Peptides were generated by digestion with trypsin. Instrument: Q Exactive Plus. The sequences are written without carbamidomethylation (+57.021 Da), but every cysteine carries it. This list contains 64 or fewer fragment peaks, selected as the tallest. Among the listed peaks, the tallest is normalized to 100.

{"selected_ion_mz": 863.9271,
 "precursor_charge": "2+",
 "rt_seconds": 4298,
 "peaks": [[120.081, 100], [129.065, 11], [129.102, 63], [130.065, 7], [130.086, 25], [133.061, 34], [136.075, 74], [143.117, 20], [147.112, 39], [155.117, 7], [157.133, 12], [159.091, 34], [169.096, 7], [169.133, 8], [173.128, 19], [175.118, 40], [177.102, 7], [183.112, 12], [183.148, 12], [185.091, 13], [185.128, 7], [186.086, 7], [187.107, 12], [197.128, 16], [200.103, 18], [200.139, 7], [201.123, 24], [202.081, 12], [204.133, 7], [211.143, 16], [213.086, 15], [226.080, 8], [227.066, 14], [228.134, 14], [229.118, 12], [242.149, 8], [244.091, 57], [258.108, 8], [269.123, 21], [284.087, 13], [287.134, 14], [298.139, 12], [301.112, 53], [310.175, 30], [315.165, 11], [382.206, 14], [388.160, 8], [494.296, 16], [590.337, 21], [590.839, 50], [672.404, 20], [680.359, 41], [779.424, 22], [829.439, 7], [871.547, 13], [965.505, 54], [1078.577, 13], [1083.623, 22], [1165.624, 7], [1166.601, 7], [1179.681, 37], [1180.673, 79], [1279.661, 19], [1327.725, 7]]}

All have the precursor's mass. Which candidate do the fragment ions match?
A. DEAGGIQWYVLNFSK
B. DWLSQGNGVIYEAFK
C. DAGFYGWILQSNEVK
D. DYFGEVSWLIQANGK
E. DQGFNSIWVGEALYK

Option E.

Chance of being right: 99%
Peak assignments: 147.11 is y1, 310.18 is y2, 494.30 is y4, 680.36 is y6, 779.42 is y7, 965.51 is y8, 1078.58 is y9, 1165.62 is y10, 1279.66 is y11, 244.09 is b2, 301.11 is b3, 129.10 is y1-H2O, 130.09 is y1-NH3, 226.08 is b2-H2O, 227.07 is b2-NH3, 284.09 is b3-NH3, 157.13 is AL-CO internal, 173.13 is SI-CO internal, 183.11 is SI-H2O internal, 185.13 is AL internal, 186.09 is QG internal, 201.12 is SI internal, 202.08 is NS internal, 258.11 is GEA internal, 315.17 is NSI internal, 120.08 is F immonium, 136.08 is Y immonium, 159.09 is W immonium